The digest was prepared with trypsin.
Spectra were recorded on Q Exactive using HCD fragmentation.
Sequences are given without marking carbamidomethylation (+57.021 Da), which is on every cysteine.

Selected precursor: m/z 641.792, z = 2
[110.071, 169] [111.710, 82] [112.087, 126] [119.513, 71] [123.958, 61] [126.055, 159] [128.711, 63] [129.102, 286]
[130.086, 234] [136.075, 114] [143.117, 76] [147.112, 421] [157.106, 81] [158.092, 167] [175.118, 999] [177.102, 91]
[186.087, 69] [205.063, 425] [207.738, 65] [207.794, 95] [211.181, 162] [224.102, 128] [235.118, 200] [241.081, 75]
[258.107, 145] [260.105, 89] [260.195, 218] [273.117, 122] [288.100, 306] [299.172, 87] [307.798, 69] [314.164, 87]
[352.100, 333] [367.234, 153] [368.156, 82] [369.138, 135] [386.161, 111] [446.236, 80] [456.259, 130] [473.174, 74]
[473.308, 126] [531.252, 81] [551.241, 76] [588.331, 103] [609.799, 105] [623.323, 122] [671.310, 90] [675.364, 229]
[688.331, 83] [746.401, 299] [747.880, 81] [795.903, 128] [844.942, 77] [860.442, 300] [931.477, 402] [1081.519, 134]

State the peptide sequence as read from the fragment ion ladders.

From precursor m/z 641.792 and charge 2+, the neutral mass comes to 1281.569 Da.

y ladder, starting at 19.018 for water plus a proton, read from the C-terminus:
y1 147.112: +128.094 = K
y2 260.195: +113.083 = L/I
y4 473.308: +213.113 = maybe G + R, or N + V; order not shown
y5 588.331: +115.023 = D
y6 675.364: +87.033 = S
y7 746.401: +71.037 = A
y8 860.442: +114.041 = N
y9 931.477: +71.035 = A
From the final y ion to the full peptide (MH+): 351.10 = an unassigned stretch

b series from the N-terminal end, starting value H+ (1.007):
b2 205.063: +204.056 = maybe G + M(+15.99); order not shown
b3 352.100: +147.037 = M(+15.99)

So far the sequence reads <204.056>M[Oxidation]ANASD<213.113>LK, with masses in place of the unread parts. Each L may be isoleucine.

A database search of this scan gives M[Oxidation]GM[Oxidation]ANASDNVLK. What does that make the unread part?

Gap 204.056 -> M[Oxidation]G (204.057)
Gap 213.113 -> NV (213.111)
The peptide's calculated mass is 1281.569 Da.

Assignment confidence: 0.99
Fragment ions: [(129.102, "y1-H2O"), (130.086, "y1-NH3"), (147.112, "y1"), (205.063, "b2"), (260.195, "y2"), (273.117, "NAS internal"), (288.100, "b3-CH4SO"), (352.100, "b3"), (473.308, "y4"), (531.252, "y10-NH3^2"), (588.331, "y5"), (675.364, "y6"), (746.401, "y7"), (860.442, "y8"), (931.477, "y9")]